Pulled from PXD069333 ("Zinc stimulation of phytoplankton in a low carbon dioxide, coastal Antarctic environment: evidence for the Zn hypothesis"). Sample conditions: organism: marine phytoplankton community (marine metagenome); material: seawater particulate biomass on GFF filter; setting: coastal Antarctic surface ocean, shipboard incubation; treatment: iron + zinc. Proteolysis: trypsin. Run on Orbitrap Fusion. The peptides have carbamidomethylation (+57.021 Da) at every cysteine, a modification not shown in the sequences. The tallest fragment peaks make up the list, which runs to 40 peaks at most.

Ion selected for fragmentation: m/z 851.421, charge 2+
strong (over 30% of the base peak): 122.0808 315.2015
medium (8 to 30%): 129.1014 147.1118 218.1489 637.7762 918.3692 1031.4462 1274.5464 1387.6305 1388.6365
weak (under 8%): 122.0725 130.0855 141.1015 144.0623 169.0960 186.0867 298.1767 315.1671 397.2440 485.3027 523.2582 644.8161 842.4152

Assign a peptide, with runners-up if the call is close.
ANIDHHDDIWGLPAK 0.99

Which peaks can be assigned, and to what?
129.10 is y1-H2O | 130.09 is y1-NH3 | 141.10 is internal PA-CO | 147.11 is y1 | 169.10 is internal PA | 186.09 is b2 | 218.15 is y2 | 298.18 is y3-NH3 | 315.20 is y3 | 485.30 is y5 | 637.78 is b11++ | 644.82 is y11++ | 842.42 is precursor-H2O++ | 918.37 is b8 | 1031.45 is b9 | 1274.55 is b11 | 1387.63 is b12 | 1388.64 is b12 iso1